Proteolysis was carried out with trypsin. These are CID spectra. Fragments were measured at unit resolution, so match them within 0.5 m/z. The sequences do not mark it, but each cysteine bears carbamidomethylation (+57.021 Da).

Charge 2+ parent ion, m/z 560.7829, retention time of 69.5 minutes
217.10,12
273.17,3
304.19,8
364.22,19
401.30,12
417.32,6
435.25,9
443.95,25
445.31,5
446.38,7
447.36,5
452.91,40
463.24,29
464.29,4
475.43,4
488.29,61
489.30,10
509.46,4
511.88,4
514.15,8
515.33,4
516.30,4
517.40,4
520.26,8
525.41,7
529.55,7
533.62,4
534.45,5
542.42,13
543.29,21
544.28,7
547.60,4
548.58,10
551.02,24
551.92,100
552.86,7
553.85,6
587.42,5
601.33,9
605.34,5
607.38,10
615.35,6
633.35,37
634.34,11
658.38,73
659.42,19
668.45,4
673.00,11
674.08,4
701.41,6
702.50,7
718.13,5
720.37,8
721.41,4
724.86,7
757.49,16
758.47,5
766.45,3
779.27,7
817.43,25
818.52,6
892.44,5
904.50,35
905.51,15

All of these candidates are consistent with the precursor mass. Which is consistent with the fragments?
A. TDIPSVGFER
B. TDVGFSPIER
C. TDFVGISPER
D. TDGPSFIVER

Final answer: C, TDFVGISPER. b and y ions with a match: 7 for A, 10 for B, 15 for C and 8 for D.

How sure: 99%
Peak annotations: y2 at 304.19 | y3 at 401.30 | y4 at 488.29 | y5 at 601.33 | y6 at 658.38 | y7 at 757.49 | y8 at 904.50 | y8++ at 452.91 | b2 at 217.10 | b3 at 364.22 | b4 at 463.24 | b5 at 520.26 | b6 at 633.35 | b7 at 720.37 | b8 at 817.43 | y8-H2O++ at 443.95 | b4-H2O at 445.31 | b6-H2O at 615.35 | a4 at 435.25 | a6 at 605.34 | prec-H2O++ at 551.92 | b4 isotope at 464.29 | y4 isotope at 489.30 | b6 isotope at 634.34 | y6 isotope at 659.42 | b7 isotope at 721.41 | y7 isotope at 758.47 | b8 isotope at 818.52 | y8 isotope at 905.51